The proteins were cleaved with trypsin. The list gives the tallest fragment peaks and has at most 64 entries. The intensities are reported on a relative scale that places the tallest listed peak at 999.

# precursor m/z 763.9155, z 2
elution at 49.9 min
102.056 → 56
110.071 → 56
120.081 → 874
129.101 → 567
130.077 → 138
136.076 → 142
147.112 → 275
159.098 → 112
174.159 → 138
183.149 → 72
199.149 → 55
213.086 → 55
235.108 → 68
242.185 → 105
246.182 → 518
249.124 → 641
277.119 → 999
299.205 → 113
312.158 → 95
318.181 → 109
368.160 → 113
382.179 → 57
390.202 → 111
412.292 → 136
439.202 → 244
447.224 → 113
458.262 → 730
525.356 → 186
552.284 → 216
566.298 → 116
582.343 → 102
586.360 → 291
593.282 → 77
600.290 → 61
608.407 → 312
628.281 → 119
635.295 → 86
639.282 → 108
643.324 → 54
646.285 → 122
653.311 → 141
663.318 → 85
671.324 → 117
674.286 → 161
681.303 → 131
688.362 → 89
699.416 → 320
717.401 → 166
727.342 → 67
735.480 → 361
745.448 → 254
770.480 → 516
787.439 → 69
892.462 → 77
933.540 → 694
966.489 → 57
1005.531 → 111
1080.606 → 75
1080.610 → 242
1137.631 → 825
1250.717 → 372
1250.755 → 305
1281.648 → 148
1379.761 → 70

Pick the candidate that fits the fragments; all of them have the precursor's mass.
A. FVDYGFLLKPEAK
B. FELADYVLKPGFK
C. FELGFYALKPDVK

Result: C, FELGFYALKPDVK. Matching b and y ions: 2 for A, 6 for B and 14 for C.

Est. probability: 0.99
Interpreted peaks:
102.06,imm(E)
120.08,imm(F)
129.10,y1-H2O
136.08,imm(Y)
147.11,y1
213.09,int(PD)
235.11,int(YA)
242.19,int(LK)
246.18,y2
249.12,a2
277.12,b2
312.16,int(PDV)
318.18,int(LGF)
368.16,int(GFY)
382.18,int(FYA)
390.20,b3
447.22,b4
458.26,y4
586.36,y5
770.48,y7
933.54,y8
1080.61,y9
1137.63,y10
1250.72,y11
1281.65,b11
1379.76,y12